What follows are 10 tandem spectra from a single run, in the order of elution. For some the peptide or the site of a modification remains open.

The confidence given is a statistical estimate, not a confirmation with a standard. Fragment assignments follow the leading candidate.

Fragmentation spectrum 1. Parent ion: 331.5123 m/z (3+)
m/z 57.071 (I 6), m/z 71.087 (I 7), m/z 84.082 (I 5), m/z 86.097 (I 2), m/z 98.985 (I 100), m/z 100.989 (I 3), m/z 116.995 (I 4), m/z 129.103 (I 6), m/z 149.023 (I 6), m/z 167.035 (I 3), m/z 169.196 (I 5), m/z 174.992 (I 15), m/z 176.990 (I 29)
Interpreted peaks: none
Best hit: unassigned

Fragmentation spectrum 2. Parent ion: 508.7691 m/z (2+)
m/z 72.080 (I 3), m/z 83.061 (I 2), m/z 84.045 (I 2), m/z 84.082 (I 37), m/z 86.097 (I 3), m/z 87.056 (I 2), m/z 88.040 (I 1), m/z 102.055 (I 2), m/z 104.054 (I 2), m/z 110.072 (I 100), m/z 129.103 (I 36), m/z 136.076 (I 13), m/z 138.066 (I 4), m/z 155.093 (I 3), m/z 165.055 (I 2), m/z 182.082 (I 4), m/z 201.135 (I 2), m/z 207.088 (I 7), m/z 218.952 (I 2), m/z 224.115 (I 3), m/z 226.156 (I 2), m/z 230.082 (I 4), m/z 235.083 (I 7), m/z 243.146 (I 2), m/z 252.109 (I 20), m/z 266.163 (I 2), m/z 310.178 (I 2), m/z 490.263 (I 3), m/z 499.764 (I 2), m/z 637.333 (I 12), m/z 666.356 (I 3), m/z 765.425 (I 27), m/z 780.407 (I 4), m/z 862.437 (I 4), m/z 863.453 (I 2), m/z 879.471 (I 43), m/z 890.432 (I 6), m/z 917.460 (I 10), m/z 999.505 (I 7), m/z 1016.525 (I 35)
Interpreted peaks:
72.08: immonium V
84.05: immonium E-H2O
84.08: immonium K-NH3
87.06: immonium N
102.06: immonium E
110.07: immonium H
224.12: a2
235.08: b2-NH3
243.15: internal-NK
252.11: b2
490.26: y4
499.76: prec-H2O^2+
637.33: y5
666.36: b5-NH3
765.43: y6
862.44: y7-NH3
879.47: y7
1016.53: prec
Best hit: HNKFRSEV, 0.95

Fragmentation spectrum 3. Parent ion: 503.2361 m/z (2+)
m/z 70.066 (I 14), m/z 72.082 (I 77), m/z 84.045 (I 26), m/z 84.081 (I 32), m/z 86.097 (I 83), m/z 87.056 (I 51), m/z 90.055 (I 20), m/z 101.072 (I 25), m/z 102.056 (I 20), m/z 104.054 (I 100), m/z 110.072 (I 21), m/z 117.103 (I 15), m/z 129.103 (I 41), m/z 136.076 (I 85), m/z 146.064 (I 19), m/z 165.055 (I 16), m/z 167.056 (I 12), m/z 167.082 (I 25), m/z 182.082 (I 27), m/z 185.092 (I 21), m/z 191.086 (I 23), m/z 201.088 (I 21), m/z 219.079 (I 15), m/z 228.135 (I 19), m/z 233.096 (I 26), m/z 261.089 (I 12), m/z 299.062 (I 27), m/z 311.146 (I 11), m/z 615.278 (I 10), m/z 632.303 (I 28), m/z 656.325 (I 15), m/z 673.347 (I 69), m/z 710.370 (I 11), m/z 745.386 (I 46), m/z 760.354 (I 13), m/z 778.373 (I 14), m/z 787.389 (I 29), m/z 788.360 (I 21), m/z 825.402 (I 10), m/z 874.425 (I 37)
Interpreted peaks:
70.07: immonium P
84.05: immonium Q-NH3
87.06: immonium N
90.06: y1
101.07: immonium Q
104.05: immonium M
191.09: a2
201.09: y2-NH3
219.08: b2
656.33: y6-NH3
673.35: y6
787.39: y7
788.36: b7
874.43: y8
Best hit: MSNPRAMQA, 0.95

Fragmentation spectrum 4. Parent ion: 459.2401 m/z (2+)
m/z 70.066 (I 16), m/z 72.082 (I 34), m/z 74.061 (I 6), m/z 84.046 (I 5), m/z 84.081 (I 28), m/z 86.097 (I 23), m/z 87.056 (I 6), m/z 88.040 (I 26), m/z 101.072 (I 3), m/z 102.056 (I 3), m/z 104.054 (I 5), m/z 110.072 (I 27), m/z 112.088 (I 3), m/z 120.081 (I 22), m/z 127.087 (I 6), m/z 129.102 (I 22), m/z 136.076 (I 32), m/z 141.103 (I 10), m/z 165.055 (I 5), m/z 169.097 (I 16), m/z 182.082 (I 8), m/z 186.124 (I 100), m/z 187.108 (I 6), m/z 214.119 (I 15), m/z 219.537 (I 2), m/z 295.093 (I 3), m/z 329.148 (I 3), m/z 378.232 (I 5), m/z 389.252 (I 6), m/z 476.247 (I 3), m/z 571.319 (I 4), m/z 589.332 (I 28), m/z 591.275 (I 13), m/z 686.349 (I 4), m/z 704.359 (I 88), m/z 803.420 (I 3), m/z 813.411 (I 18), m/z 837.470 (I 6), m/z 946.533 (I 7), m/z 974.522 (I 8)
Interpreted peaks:
72.08: immonium V
74.06: immonium T
84.05: immonium E-H2O
86.10: immonium L/I
87.06: a1
88.04: immonium D
102.06: immonium E
112.09: immonium R-NH3
186.12: a2
214.12: b2
329.15: b3
389.25: y3
571.32: y5-H2O
589.33: y5
686.35: y6-H2O
704.36: y6
Best hit: NVDEATRL, 0.85; another sequence or form, 0.15

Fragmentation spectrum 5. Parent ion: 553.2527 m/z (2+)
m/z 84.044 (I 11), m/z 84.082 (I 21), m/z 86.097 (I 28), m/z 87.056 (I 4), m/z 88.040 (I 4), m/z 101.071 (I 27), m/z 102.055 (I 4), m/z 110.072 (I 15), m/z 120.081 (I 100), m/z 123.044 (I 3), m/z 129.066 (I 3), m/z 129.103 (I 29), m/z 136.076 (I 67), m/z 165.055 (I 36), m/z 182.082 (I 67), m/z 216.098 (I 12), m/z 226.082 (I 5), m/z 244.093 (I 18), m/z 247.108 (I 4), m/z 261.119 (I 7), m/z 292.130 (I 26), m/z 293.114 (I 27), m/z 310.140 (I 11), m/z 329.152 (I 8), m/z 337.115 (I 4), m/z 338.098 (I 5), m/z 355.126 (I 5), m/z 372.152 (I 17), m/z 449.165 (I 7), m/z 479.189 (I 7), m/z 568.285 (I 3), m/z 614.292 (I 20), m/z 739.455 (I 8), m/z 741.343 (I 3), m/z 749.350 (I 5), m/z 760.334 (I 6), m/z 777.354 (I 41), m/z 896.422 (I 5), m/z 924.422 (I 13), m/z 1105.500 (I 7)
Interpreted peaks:
84.04: immonium Q-NH3
84.08: immonium K-NH3
88.04: immonium D
101.07: immonium Q
120.08: immonium F
129.07: internal-GA
136.08: immonium Y
182.08: y1
329.15: y2
614.29: b7
760.33: b8-NH3
777.35: b8
924.42: b9
1105.50: prec
Best hit: KGAQGGDYFY, 0.85; another sequence or form, 0.15

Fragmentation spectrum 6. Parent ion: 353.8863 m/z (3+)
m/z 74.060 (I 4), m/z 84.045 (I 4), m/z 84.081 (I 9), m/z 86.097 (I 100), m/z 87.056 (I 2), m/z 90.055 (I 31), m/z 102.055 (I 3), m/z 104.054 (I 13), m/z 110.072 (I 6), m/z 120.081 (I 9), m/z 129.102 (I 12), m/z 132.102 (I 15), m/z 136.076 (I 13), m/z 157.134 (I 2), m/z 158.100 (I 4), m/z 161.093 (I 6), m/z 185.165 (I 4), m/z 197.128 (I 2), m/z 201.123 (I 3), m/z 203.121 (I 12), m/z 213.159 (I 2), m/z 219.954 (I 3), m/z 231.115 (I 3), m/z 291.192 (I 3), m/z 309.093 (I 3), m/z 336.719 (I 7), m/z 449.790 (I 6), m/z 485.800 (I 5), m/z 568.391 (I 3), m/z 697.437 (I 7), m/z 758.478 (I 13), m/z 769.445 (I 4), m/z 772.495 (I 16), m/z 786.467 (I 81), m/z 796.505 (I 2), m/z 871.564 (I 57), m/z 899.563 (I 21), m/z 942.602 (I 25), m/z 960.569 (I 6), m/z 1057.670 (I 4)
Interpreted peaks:
86.10: immonium L/I
87.06: immonium N
90.06: y1
120.08: immonium F
161.09: y2
185.17: a2
213.16: b2
336.72: b5^2+
485.80: b8^2+
758.48: a6
769.45: b6-NH3
786.47: b6
871.56: a7
899.56: b7
960.57: y8
Best hit: VLRFRNIAA, 0.95

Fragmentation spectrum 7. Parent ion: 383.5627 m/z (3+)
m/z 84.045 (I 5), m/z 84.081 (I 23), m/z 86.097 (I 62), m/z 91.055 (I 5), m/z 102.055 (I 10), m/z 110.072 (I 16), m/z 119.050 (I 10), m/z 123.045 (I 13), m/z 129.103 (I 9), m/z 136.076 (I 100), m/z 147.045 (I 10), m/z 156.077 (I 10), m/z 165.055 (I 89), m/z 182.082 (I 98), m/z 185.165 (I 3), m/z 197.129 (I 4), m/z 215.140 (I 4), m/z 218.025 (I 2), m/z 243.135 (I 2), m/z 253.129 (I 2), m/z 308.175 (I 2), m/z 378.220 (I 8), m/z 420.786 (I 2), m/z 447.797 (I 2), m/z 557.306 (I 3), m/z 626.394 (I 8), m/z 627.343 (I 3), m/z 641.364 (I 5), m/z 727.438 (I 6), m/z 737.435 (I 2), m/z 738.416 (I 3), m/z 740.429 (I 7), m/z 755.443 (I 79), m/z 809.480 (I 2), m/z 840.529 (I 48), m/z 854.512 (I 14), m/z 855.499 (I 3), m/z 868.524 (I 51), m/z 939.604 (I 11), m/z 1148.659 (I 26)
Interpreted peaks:
84.05: immonium E-H2O
84.08: immonium K-NH3
86.10: immonium L/I
102.06: immonium E
136.08: immonium Y
182.08: y1
215.14: internal-EL-CO
243.14: internal-EL
378.22: b6^2+
626.39: b5
737.44: b6-H2O
738.42: b6-NH3
755.44: b6
840.53: a7
868.52: b7
1148.66: prec
Best hit: KVRELELVY, 0.90

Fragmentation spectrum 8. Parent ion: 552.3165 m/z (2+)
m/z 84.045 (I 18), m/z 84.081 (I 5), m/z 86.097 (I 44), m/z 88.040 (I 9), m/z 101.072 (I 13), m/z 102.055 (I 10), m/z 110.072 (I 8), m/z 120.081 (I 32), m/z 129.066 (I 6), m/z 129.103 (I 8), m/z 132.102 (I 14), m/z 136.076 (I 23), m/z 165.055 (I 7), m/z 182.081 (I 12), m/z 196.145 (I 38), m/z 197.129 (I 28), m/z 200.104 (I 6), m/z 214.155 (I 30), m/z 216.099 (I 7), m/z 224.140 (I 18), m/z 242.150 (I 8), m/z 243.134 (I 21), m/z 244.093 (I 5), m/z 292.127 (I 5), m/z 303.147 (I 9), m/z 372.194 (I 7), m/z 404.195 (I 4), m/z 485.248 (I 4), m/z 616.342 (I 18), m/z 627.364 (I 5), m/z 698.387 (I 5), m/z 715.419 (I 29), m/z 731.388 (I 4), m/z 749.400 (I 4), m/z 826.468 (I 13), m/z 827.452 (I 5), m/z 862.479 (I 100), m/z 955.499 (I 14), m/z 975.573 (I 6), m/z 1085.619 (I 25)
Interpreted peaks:
84.05: immonium E-H2O
86.10: immonium L/I
101.07: a1
102.06: immonium E
120.08: immonium F
132.10: y1
200.10: internal-AQ
214.16: a2
224.14: b2-H2O
242.15: b2
243.13: y2-H2O
372.19: b3-NH3
485.25: internal-RAQE
616.34: y5
627.36: b5-NH3
715.42: b6
862.48: y7
955.50: b8-NH3
975.57: y8
Best hit: QLFVRAQEL, 0.95

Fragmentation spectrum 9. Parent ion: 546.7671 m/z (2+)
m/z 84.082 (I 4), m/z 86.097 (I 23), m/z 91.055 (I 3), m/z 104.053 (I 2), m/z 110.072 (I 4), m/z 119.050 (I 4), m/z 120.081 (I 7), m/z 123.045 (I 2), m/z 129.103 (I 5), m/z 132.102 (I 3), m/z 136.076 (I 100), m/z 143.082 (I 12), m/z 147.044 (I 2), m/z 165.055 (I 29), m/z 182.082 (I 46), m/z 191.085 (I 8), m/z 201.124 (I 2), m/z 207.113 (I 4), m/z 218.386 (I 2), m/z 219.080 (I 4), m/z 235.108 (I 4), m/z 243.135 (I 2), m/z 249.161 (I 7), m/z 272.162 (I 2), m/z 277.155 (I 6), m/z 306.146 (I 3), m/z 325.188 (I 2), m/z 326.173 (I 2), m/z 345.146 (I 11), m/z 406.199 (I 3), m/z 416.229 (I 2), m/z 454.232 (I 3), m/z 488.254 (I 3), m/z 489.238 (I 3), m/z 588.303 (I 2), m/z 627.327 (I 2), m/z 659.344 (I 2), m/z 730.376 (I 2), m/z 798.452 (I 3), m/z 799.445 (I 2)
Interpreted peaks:
86.10: immonium L/I
136.08: immonium Y
143.08: internal-AA
182.08: y1
201.12: internal-TV
207.11: internal-AY-CO
235.11: internal-AY
243.14: internal-LE
249.16: a2
272.16: internal-TVA
277.16: b2
306.15: internal-AAY
345.15: y2
406.20: b3
489.24: b4-H2O
588.30: b5-H2O
659.34: b6-H2O
730.38: b7-H2O
Best hit: YLETVAAYY, 0.80; another sequence or form, 0.20

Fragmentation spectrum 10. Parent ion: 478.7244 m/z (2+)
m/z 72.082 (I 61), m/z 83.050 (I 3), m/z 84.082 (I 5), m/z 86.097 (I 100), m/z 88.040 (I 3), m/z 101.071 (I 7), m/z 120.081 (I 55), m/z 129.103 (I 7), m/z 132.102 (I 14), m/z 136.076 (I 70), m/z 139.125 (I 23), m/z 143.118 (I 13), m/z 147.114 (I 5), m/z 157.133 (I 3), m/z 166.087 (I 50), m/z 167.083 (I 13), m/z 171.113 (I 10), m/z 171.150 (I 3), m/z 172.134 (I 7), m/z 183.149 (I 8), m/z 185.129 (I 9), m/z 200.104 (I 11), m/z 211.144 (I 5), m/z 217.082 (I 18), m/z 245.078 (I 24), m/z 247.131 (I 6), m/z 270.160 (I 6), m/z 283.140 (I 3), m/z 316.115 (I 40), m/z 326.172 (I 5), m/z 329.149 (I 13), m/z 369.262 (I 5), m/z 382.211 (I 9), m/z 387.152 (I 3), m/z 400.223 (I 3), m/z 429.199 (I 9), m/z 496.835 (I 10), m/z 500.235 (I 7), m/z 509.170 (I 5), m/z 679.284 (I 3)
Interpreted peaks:
86.10: immonium L/I
88.04: a1
101.07: immonium Q
120.08: immonium F
136.08: immonium Y
157.13: internal-AL-CO
166.09: y1
185.13: internal-AL
200.10: internal-AQ
217.08: a2
245.08: b2
316.12: b3
329.15: y2
429.20: b4
500.24: b5
Best hit: DEALAQYF, 0.95

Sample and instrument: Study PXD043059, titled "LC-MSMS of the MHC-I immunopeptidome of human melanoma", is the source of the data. The material is from Homo sapiens. Sample details: extract: MHC class I immunoprecipitated peptides. Undigested sample; no protease applied. Measurements were performed with orbitrap as the instrument.